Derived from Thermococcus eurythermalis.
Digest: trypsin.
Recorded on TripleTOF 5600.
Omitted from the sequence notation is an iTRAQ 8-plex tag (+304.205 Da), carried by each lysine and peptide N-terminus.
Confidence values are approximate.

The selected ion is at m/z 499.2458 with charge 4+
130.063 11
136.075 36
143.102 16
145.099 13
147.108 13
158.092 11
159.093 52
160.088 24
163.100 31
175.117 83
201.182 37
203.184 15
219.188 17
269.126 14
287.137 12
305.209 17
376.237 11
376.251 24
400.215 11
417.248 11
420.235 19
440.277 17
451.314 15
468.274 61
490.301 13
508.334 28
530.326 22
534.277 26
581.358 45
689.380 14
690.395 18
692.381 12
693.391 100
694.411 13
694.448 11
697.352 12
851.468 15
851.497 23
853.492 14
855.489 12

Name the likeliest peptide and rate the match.
DGGYTGDQDSWGK
Estimated probability: 0.99

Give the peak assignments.
Imm-Y 136.075; cleaved tag 305.209; b1 420.235; y1 451.314; y2 508.334; b3 534.277; y3 694.411

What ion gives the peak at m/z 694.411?
mz=694.411; ion=y3; description=the last 3 residues (WGK), charge 1+

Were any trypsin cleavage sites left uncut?
No missed sites.

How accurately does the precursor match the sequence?
The theoretical value, m/z 499.2482, yields a relative error of -4.9 ppm.